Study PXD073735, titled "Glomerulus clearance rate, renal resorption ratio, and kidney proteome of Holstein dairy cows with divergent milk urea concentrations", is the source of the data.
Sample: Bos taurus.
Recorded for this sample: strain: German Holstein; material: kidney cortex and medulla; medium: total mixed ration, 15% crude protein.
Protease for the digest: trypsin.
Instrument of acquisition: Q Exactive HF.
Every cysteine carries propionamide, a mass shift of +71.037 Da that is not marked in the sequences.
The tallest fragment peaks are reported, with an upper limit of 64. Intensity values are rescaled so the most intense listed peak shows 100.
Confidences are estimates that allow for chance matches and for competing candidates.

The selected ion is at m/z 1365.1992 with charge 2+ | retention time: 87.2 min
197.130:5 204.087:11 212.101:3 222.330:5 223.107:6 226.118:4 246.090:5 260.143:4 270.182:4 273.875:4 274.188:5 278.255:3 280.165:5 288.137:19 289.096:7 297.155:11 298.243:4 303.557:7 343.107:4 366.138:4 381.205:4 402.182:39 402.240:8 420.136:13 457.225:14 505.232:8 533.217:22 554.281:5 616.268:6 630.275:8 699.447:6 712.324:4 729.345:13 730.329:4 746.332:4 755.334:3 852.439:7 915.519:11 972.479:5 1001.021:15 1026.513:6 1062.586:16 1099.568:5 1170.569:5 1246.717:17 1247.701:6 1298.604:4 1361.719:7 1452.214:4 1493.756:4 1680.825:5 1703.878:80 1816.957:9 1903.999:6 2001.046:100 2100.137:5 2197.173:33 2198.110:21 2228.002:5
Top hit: ICNMPVPSLPNMDAIFSEALLQVR
Reliability: near certain, 99%
Mods: only the fixed ones | Formula: C120H197N31O35S3 | Theoretical neutral mass: 2728.3751 Da | Precursor mass error: +3.2 ppm | Intensity explained: 72% | Cleavages seen: 15 of 23
Peak labels: 274.188 [y2] | 402.240 [y3] | 699.447 [y6] | 915.519 [y8] | 1062.586 [y9] | 1246.717 [y11] | 1361.719 [y12] | 1703.878 [y15] | 852.439 [y15(2+)] | 1816.957 [y16] | 1903.999 [y17] | 2001.046 [y18] | 1001.021 [y18(2+)] | 2100.137 [y19] | 2197.173 [y20] | 288.137 [b2] | 402.182 [b3] | 533.217 [b4] | 630.275 [b5] | 729.345 [b6] | 1026.513 [b9] | 712.324 [b6-NH3] | 260.143 [a2] | 197.130 [int(PV)] | 212.101 [int(PN)] | 246.090 [int(NM)] | 289.096 [int(CN)] | 420.136 [int(CNM)]